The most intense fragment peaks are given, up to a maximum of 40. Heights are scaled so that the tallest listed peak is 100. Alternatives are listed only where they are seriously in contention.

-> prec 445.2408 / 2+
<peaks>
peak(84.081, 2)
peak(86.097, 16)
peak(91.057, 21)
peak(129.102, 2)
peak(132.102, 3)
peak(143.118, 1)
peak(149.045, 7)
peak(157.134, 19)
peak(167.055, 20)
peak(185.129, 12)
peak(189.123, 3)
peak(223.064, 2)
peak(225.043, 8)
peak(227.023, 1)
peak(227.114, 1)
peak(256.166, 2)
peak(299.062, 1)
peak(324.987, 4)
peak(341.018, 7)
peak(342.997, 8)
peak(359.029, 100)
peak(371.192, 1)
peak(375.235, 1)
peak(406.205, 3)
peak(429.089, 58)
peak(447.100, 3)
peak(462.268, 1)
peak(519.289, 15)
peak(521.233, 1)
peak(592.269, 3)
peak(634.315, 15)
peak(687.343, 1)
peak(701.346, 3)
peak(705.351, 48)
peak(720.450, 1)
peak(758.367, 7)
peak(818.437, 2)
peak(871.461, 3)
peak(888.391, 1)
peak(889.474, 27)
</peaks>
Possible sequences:
1) ALADGSSRL | 0.99
Molecular formula: C36H64N12O14 | Calculated mass: 888.4665 Da | Explained intensity: 38% | Backbone bonds with an ion: 7 of 8 | From protein: Testis-expressed protein 10 (TEX10, Q9NXF1) | Measured neutral mass: 888.467 Da
Ion assignments: 86.097 immonium L/I, 132.102 y1, 157.134 a2, 185.129 b2, 256.166 b3, 371.192 b4, 375.235 y3, 462.268 y4, 519.289 y5, 634.315 y6, 687.343 y7-H2O, 705.351 y7, 818.437 y8, 889.474 precursor

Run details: The sample under study is from Homo sapiens. Recorded for this sample: run type: fraction series; strain: SK-N-MC expressing HLA-A*02:01; material: cells; health: Ewing sarcoma; treatment: untreated; extract: HLA class I peptides (bb7.2 immunoprecipitation); fraction: 2. No protease step here; the peptides were measured undigested. The spectra were recorded on Orbitrap Fusion.